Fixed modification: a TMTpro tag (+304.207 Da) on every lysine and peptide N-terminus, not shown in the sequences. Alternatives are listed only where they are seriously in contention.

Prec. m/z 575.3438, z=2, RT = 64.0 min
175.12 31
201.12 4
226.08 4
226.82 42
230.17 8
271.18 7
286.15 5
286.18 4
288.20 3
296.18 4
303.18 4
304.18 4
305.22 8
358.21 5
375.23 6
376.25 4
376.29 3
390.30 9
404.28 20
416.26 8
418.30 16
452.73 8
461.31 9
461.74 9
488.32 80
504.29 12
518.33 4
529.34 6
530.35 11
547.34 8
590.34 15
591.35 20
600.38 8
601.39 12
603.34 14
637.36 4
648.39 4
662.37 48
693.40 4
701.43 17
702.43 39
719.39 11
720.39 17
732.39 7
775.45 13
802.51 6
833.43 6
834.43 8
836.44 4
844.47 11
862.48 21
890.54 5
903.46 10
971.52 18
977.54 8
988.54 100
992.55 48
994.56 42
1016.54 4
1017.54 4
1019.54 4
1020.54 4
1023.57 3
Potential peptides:
- IEDLSIR (confidence 99%)
Modified residues: only the fixed ones
Error: +0.4 ppm
Cleavages seen: 6 of 6
Residues whose order the peaks leave open: none
Identified fragments:
  175.12 y1
  288.20 y2
  375.23 y3
  488.32 y4
  603.34 y5
  732.39 y6
  418.30 b1
  547.34 b2
  662.37 b3
  775.45 b4
  862.48 b5
  271.18 y2-17
  358.21 y3-17
  844.47 b5-18
  390.30 a1
  305.22 whole tag
Probably co-isolated: VGEENSVTAIIQR (3+), giving y2 303.18, y3 416.26, b2 461.31, y4 529.34, b3 590.34, y5 600.38, y6 701.43, b4 719.39, b5 833.43

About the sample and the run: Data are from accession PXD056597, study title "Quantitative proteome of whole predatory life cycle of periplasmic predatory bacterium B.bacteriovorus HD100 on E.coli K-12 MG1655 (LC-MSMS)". Organism(s): Bdellovibrio bacteriovorus HD100. Sample details: strain: HD100 and K-12 MG1655; material: cell pellet; genotype: wild type; medium: Ca/HEPES buffer. Proteins were subjected to digestion with trypsin. The instrument in this experiment was Orbitrap Fusion Lumos.